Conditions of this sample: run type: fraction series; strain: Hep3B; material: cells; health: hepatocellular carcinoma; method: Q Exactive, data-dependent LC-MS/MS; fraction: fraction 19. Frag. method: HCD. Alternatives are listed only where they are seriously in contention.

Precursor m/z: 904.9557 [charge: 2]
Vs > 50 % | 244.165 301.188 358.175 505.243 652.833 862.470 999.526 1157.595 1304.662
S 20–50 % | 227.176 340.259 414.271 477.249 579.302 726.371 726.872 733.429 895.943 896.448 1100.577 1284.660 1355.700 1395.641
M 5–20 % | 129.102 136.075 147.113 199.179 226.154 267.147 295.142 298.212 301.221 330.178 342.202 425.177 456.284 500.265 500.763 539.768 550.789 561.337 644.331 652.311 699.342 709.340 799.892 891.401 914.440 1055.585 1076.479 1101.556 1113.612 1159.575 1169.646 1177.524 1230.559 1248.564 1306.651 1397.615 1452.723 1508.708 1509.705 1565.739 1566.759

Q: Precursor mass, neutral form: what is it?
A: From (m/z − 1.00728) × 2 we get 1807.897 Da.

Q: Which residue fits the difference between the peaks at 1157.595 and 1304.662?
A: Measured gap 147.067 versus residue mass 147.068: a match to phenylalanine (F).

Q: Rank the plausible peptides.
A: (pyro)-QVFFFGTHETAFLGPK - 99%

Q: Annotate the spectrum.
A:
147.113  y1 +K
244.165  y2 +P
301.188  y3 +G
414.271  y4 +L
561.337  y5 +F
733.429  y7 +TA
862.470  y8 +E
999.526  y9 +H
500.265  y9++
1100.577  y10 +T
550.789  y10++
1157.595  y11 +G
579.302  y11++
1304.662  y12 +F
652.833  y12++
726.371  y13++ +F
799.892  y14++ +F
358.175  b3 +(pyro)-QVF
505.243  b4 +F
652.311  b5 +F
709.340  b6 +G
1076.479  b9 +THE
1177.524  b10 +T
1248.564  b11 +A
1395.641  b12 +F
1508.708  b13 +L
1565.739  b14 +G
129.102  y1-H2O
226.154  y2-H2O
644.331  y12-NH3++
1230.559  b11-H2O
330.178  a3
477.249  a4
895.943  precursor-H2O++
896.448  precursor-NH3++
267.147  internal FF-CO
295.142  internal FF
425.177  internal GTHE
500.763  y9++ isotope
726.872  y13++ isotope
1509.705  b13 isotope

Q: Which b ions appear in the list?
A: b3, b4, b5, b6, b9, b10, b11, b12, b13 and b14.

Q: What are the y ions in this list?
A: y1, y2, y3, y4, y5, y7, y8, y9, y10, y11, y12, y13 and y14.

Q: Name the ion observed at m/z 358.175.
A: Ion: b3. m/z: 358.175. Corresponds to the first 3 residues (QVF), charge 1+.